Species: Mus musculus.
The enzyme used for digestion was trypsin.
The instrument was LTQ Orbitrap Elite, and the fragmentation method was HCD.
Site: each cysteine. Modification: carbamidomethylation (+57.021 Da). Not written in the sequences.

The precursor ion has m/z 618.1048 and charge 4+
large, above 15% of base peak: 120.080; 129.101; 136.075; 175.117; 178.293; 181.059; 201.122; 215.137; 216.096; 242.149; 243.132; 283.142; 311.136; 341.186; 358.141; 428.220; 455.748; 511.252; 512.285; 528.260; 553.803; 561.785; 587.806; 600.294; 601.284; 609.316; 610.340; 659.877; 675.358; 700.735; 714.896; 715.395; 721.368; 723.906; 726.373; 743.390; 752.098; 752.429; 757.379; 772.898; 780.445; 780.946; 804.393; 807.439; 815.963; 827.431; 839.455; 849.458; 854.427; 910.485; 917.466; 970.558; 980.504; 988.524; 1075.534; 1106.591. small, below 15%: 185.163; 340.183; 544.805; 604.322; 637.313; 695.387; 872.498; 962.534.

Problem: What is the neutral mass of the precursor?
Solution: That works out to 2468.390 Da: (m/z − 1.00728) × 4.

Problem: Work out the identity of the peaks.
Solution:
120.080 → immonium F
175.117 → y1
201.122 → int. TV
216.096 → b2
242.149 → int. IQ
455.748 → b9++
512.285 → b10++
544.805 → y9-H2O++
553.803 → y9++
610.340 → y10++
659.877 → y11++
714.896 → y12-H2O++
715.395 → y12-NH3++
721.368 → y5
723.906 → y12++
726.373 → b7
752.098 → y20+++
752.429 → b15-H2O++
780.445 → y13++
780.946 → y13++ iso1
807.439 → y14-NH3++
815.963 → y14++
839.455 → b8
849.458 → y6
872.498 → y15++
910.485 → b9
970.558 → y17++
1106.591 → y9

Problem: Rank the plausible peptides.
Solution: SQADKPVLAIQVLGTVKWFNVR
Certainty: 0.99

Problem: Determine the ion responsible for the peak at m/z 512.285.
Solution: The ion b10++ gives the peak at m/z 512.285; it corresponds to the first 10 residues (SQADKPVLAI), charge 2+.